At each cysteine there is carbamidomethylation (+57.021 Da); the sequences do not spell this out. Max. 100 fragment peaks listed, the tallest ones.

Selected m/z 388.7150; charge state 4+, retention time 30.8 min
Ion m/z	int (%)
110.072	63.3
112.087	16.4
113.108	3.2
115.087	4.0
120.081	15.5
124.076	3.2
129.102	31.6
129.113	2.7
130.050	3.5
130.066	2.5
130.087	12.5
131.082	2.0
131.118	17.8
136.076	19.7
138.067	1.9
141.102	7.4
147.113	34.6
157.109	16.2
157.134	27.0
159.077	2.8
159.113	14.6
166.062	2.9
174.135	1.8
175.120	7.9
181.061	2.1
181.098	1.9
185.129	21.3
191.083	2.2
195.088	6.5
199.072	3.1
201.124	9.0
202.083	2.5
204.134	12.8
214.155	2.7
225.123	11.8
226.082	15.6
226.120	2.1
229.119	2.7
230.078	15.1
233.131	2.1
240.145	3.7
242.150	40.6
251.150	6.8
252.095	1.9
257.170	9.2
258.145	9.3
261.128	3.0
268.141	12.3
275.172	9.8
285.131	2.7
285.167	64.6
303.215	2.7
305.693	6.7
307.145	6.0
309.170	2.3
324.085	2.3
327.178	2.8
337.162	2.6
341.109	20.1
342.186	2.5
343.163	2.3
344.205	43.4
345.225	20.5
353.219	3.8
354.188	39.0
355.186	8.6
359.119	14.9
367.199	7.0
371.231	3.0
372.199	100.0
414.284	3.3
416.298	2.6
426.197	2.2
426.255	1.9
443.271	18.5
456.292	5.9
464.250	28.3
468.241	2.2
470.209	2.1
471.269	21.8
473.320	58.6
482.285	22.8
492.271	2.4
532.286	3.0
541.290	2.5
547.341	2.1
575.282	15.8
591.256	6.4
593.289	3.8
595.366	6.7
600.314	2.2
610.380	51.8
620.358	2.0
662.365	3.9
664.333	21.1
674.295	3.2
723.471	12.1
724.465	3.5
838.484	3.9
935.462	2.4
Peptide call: RQSVENDIHGLRK
Reliability: high, 99%
Precursor mass error: +2.0 ppm
Cleavages seen: 11 of 12
Protein match: Keratin, type I cytoskeletal 18 (KRT18, P05783)
Observed mass: 1550.831 Da
Marked peaks: 110.07 (Imm-H) | 112.09 (Imm-R-NH3) | 129.10 (y1-H2O) | 129.11 (a1) | 130.09 (y1-NH3) | 147.11 (y1) | 195.09 (HG internal) | 201.12 (VE-CO internal) | 202.08 (ND-CO internal) | 204.13 (y5+++) | 229.12 (VE internal) | 230.08 (ND internal) | 251.15 (IH internal) | 257.17 (a2) | 268.14 (b2-NH3) | 285.17 (b2) | 303.22 (y2) | 305.69 (y5++) | 341.11 (END-H2O internal) | 343.16 (VEN internal) | 344.21 (a3) | 354.19 (b3-H2O) | 359.12 (END internal) | 372.20 (b3) | 416.30 (y3) | 443.27 (a4) | 456.29 (y4-NH3) | 471.27 (b4) | 473.32 (y4) | 532.29 (y9-H2O++) | 541.29 (y9++) | 600.31 (b5) | 610.38 (y5) | 723.47 (y6) | 838.48 (y7)

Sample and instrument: Sample origin: Homo sapiens. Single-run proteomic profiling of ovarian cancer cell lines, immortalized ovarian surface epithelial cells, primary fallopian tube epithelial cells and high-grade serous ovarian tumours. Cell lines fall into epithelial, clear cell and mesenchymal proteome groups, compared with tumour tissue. Recorded for this sample: material: cell line; strain: OVCAR5. Dissociation method: HCD.